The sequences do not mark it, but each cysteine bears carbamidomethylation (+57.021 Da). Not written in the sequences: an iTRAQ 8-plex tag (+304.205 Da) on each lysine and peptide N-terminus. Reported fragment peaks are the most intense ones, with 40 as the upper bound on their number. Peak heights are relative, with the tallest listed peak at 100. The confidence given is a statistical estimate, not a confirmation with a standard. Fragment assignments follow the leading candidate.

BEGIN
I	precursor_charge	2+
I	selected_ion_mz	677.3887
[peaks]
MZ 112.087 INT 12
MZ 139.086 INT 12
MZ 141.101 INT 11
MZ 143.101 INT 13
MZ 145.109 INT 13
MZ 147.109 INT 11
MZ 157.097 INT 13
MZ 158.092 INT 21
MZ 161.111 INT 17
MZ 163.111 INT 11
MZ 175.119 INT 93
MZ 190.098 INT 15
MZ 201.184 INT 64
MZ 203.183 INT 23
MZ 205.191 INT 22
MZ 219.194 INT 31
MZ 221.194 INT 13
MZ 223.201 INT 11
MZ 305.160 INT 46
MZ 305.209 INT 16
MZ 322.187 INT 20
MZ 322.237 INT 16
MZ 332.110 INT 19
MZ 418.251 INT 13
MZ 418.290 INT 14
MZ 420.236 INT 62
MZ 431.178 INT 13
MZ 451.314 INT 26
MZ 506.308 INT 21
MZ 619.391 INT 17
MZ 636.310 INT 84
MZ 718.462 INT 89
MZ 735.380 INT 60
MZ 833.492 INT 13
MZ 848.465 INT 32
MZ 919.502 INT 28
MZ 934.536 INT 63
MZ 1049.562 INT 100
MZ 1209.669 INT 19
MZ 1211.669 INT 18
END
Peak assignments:
y1	175.119
y2	322.187
y4	506.308
y5	619.391
y6	718.462
y7	833.492
y8	934.536
b1	420.236
b3	636.310
b4	735.380
b5	848.465
b6	919.502
y1-NH3	158.092
y2-NH3	305.160
immonium R-NH3	112.087
First choice: DTDVLALFR, 0.99
Modifications: only the fixed ones | Formula: C54[13C]7H100N15[15N]O18 | Theoretical neutral mass: 1352.7607 Da | Precursor error: +1.6 ppm | Cleavages seen: 8 of 8 | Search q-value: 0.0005

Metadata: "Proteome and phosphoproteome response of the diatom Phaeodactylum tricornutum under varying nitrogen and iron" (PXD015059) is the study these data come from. Sample from Phaeodactylum tricornutum. Sample details: material: cells. The protease here was trypsin. Spectra from LTQ Orbitrap Velos.